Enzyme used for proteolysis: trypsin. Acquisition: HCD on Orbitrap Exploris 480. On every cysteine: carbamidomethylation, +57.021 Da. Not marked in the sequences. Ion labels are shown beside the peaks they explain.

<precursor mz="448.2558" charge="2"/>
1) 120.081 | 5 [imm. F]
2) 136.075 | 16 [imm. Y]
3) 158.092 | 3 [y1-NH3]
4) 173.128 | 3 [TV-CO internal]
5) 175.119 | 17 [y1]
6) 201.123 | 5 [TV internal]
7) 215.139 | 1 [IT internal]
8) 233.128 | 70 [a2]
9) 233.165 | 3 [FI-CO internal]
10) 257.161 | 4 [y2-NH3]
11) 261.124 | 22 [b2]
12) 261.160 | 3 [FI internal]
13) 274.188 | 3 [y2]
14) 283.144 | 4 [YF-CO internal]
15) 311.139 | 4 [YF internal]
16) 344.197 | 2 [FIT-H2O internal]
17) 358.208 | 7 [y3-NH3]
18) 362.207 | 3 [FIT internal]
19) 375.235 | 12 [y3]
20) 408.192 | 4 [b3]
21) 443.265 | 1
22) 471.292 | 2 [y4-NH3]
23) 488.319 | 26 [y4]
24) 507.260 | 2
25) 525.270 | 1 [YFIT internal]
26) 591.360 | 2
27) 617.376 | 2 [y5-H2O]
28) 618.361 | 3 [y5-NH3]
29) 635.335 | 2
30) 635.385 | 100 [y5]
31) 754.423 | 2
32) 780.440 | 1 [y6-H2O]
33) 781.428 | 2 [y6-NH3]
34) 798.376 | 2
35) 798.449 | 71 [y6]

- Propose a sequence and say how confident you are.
  PYFITVR
Confidence: 0.99

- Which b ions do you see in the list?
  b2 and b3.